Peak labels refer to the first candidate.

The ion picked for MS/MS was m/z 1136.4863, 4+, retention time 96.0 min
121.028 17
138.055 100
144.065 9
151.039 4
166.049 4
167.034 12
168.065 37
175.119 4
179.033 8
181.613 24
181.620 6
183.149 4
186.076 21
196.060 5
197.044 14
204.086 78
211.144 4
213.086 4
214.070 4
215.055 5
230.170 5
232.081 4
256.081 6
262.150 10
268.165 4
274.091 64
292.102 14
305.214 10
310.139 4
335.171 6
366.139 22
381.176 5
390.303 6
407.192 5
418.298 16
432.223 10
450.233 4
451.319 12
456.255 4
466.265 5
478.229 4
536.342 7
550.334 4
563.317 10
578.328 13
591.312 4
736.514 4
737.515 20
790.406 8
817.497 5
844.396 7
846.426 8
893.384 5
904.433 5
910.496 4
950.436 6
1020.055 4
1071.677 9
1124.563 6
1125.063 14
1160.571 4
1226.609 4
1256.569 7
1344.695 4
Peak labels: no assignments
Peptide: no peptide assigned

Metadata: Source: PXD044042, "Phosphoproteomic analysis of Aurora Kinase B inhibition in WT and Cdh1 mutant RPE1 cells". The material is from Homo sapiens. The digest was prepared with trypsin. Mass spectrometer Orbitrap Eclipse, fragmentation HCD.